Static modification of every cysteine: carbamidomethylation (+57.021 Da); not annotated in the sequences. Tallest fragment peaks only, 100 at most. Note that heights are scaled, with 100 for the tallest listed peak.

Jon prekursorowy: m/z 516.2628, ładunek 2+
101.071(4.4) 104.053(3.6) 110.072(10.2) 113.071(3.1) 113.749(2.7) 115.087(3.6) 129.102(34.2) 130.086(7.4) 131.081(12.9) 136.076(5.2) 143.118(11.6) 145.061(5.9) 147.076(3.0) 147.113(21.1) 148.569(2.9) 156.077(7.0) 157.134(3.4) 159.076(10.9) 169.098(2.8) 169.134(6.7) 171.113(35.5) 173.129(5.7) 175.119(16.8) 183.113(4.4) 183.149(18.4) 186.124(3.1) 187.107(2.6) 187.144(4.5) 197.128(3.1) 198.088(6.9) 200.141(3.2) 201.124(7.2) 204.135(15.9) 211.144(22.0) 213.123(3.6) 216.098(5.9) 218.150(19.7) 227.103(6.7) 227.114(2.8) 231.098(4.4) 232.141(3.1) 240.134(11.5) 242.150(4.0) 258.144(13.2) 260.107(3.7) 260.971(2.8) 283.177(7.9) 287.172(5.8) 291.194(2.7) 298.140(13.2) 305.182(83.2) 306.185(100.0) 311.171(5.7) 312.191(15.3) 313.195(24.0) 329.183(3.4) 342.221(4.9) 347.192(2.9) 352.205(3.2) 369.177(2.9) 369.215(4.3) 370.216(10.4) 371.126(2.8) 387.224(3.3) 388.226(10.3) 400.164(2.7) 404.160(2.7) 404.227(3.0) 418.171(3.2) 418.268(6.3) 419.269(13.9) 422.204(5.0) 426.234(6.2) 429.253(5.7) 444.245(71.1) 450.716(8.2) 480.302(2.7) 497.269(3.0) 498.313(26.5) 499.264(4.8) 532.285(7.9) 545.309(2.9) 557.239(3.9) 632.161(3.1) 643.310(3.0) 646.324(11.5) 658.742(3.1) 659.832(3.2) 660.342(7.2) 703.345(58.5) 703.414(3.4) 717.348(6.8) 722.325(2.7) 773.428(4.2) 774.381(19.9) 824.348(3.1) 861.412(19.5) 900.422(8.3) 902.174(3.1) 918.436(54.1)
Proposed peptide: IGSAGMAPEAK
Confidence in the match: confident
Other candidates: none
PTMs: none
Elemental formula: C43H74N12O15S
Bond coverage: 9 of 10
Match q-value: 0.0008
Precursor neutral mass: 1030.511 Da
Ion assignments: y1+ 147.113; y2+ 218.150; y3+ 347.192; y4+ 444.245; y6+ 646.324; y7+ 703.345; y8+ 774.381; y9+ 861.412; y10+ 918.436; b2+ 171.113; b3+ 258.144; b4+ 329.183; y1-H2O+ 129.102; y1-NH3+ 130.086; y2-H2O+ 200.141; y2-NH3+ 201.124; y4-H2O+ 426.234; y5-H2O+ 497.269; y9-H2O++ 422.204; y10-H2O+ 900.422; y10-H2O++ 450.716; b3-H2O+ 240.134; b4-H2O+ 311.171; a2+ 143.118; GSA-H2O internal 198.088; GSA internal 216.098; AGM internal 260.107; APE internal 298.140; APEA internal 369.177; immonium M 104.053

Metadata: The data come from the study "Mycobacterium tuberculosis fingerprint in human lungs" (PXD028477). Species listed for the study: Homo sapiens and Mycobacterium tuberculosis H37Rv. Protein digestion was performed with trypsin. Instrument of acquisition: Q Exactive HF-X.